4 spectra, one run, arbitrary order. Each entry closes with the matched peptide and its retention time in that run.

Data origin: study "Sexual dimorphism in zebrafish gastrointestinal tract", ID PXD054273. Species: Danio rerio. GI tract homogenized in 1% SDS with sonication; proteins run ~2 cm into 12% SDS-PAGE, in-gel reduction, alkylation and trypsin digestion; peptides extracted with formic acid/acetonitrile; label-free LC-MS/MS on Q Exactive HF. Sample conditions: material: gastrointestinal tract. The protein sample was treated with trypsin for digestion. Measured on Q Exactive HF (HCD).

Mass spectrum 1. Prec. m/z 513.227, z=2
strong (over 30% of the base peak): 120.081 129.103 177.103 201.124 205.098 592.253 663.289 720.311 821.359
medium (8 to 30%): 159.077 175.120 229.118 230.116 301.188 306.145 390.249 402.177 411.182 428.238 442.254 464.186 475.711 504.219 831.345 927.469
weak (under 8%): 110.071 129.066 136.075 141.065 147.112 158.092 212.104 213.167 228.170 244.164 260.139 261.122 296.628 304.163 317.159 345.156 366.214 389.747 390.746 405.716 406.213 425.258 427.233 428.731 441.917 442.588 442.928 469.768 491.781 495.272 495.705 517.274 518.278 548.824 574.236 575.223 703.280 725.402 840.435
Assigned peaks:
175.12: y(1)+ +R
304.16: y(2)+ +E
592.25: y(4)+ +QC[Carbamidomethyl]
296.63: y(4)++
663.29: y(5)+ +A
720.31: y(6)+ +G
821.36: y(7)+ +T
411.18: y(7)++
205.10: b(2)+ +GF
306.15: b(3)+ +T
158.09: y(1)-NH3+
574.24: y(4)-H2O+
575.22: y(4)-NH3+
703.28: y(6)-NH3+
402.18: y(7)-H2O++
475.71: y(8)-H2O++
345.16: b(4)-H2O+
177.10: a(2)+
504.22: precursor-H2O++
129.07: int. GA
141.07: int. TG-H2O
159.08: int. TG
212.10: int. TGA-H2O
230.12: int. TGA
120.08: immonium F
Rank 1: GFTGAQC[Carbamidomethyl]ER (99%)
RT: 10.4 min

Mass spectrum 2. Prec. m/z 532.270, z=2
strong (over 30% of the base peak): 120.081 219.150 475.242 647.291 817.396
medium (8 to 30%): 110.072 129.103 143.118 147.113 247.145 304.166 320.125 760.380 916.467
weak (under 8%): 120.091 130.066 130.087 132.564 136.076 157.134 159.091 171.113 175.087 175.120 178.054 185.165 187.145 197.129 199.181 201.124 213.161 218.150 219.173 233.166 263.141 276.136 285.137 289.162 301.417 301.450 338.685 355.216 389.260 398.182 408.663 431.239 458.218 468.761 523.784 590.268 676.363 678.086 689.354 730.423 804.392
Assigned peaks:
175.12: y(1)+ +R
289.16: y(3)+ +GG
475.24: y(4)+ +W
590.27: y(5)+ +D
647.29: y(6)+ +G
760.38: y(7)+ +I
817.40: y(8)+ +G
916.47: y(9)+ +V
247.15: b(2)+ +FV
304.17: b(3)+ +G
458.22: y(4)-NH3+
219.15: a(2)+
143.12: int. GI-CO
171.11: int. GI
120.08: immonium F
159.09: immonium W
Rank 1: FVGIGDWGGR (99%)
RT: 59.6 min

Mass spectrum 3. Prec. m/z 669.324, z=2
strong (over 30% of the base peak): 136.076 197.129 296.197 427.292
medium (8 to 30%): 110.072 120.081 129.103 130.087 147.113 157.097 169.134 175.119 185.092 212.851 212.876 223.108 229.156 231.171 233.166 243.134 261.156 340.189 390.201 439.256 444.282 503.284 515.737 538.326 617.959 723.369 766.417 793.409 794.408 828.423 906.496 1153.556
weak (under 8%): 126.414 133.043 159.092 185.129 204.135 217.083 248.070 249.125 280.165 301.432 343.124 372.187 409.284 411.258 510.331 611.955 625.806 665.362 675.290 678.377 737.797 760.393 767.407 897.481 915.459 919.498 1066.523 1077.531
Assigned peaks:
147.11: y(1)+ +K
444.28: y(4)+ +PSL
678.38: y(6)+ +SF
793.41: y(7)+ +D
906.50: y(8)+ +L
1066.52: y(9)+ +C[Carbamidomethyl]
1153.56: y(10)+ +S
625.81: y(11)++ +P
185.09: b(2)+ +SP
129.10: y(1)-H2O+
130.09: y(1)-NH3+
157.10: a(2)+
120.08: immonium F
133.04: immonium C(cam)
Rank 1: SPSC[Carbamidomethyl]LDSFPSLK (99%)
RT: 55.0 min

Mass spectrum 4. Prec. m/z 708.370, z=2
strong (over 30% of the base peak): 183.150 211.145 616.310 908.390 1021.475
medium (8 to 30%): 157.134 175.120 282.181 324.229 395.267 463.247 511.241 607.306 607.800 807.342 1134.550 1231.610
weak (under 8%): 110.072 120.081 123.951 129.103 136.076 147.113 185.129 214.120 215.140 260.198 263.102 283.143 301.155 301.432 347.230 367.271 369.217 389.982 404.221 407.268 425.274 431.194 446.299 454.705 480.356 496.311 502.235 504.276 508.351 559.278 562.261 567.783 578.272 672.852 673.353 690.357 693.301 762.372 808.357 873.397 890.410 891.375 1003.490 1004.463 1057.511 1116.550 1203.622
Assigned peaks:
175.12: y(1)+ +R
463.25: y(3)+ +C[Carbamidomethyl]K
578.27: y(4)+ +D
693.30: y(5)+ +D
807.34: y(6)+ +N
908.39: y(7)+ +T
1021.48: y(8)+ +L
511.24: y(8)++
1134.55: y(9)+ +L
567.78: y(9)++
1231.61: y(10)+ +P
616.31: y(10)++
672.85: y(11)++ +L
185.13: b(2)+ +AL
282.18: b(3)+ +P
395.27: b(4)+ +L
508.35: b(5)+ +L
502.24: y(8)-H2O++
1116.55: y(9)-H2O+
607.31: y(10)-H2O++
607.80: y(10)-NH3++
157.13: a(2)+
367.27: a(4)+
480.36: a(5)+
183.15: int. LP-CO
211.15: int. LP
215.14: int. LT
324.23: int. LPL
425.27: int. PLLT
673.35: y(11)++ iso1
Rank 1: ALPLLTNDDC[Carbamidomethyl]KR (99%)
RT: 31.8 min